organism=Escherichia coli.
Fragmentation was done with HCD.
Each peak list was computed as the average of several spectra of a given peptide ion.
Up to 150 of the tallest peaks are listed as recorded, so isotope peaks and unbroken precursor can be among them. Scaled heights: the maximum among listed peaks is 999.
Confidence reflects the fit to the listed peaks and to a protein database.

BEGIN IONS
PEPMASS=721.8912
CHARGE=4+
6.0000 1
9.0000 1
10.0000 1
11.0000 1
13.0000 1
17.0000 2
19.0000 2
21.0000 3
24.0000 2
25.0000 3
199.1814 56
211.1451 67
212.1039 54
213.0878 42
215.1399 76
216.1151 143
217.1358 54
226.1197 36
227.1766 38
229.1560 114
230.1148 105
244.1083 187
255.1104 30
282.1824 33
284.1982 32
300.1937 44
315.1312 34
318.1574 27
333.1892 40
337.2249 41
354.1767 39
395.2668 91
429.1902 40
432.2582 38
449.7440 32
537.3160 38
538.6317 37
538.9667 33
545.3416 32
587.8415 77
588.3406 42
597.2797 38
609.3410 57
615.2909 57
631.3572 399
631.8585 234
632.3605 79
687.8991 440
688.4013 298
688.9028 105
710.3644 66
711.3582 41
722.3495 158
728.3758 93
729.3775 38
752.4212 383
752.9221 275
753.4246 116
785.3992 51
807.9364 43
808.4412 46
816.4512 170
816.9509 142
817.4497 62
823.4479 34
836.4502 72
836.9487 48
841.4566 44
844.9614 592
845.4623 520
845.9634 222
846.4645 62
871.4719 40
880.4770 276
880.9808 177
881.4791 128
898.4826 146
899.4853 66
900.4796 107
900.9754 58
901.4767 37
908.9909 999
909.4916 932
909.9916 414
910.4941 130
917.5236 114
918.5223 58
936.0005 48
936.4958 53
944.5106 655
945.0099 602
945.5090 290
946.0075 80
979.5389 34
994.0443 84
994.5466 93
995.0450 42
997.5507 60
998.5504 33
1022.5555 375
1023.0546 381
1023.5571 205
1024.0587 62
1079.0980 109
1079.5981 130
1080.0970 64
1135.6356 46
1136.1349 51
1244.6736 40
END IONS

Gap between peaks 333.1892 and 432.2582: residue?
The spacing comes out at 99.0690. That corresponds to valine (V), residue mass 99.0684.

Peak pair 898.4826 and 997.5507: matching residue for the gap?
Observed difference: 99.0681. Matching residue: valine (V). Residue mass: 99.0684.

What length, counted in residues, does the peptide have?
Peptide length = 28 residues.

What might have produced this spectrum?
GWGQSVIIGVAGAGQEISTRPFQLVTGR
P(correct): 99%

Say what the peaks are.
908.9909,y17++
909.4916,y17++ iso1
944.5106,y18++
945.0099,y18++ iso1
844.9614,y15++
845.4623,y15++ iso1
687.8991,y12++
909.9916,y17++ iso2
631.3572,y11++
752.4212,y13++
1023.0546,y20++ iso1
1022.5555,y20++
688.4013,y12++ iso1
945.5090,y18++ iso2
880.4770,y16++
752.9221,y13++ iso1
631.8585,y11++ iso1
845.9634,y15++ iso2
1023.5571,y20++ iso2
244.1083,b2+
880.9808,y16++ iso1
816.4512,y14++
898.4826,b9+
216.1151,a2+
816.9509,y14++ iso1
1079.5981,y21++ iso1
910.4941,y17++ iso3
881.4791,y16++ iso2
753.4246,y13++ iso2
917.5236,y8+
1079.0980,y21++
688.9028,y12++ iso2
994.5466,y19++ iso1
728.3758,b7+
994.0443,y19++
946.0075,y18++ iso3
632.3605,y11++ iso2
587.8415,y10++
836.4502,y15-NH3++
899.4853,b9+ iso1
710.3644,b7-H2O+
1080.0970,y21++ iso2
817.4497,y14++ iso2
1024.0587,y20++ iso3
846.4645,y15++ iso3
997.5507,b10+
918.5223,y8+ iso1
615.2909,b6+
199.1814,int II-CO
936.4958,y18-NH3++ iso1
1136.1349,y22++ iso1
936.0005,y18-NH3++
836.9487,y15-NH3++ iso1
808.4412,y14-NH3++ iso1
1135.6356,y22++
841.4566,b8+
300.1937,int SVI
807.9364,y14-NH3++
995.0450,y19++ iso2
588.3406,y10++ iso1
711.3582,b7-H2O+ iso1
333.1892,y3+
1244.6736,y11-NH3+
429.1902,b4+
871.4719,y16-H2O++
537.3160,y9++
597.2797,b6-H2O+
227.1766,int II
432.2582,y4+
729.3775,b7+ iso1
823.4479,b8-H2O+
315.1312,int GQE
979.5389,b10-H2O+
998.5504,b10+ iso1
282.1824,int SVI-H2O
545.3416,y5+
284.1982,int IIG

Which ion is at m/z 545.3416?
m/z: 545.3416 | Ion: y5+ | Description: the last 5 residues (LVTGR), charge 1+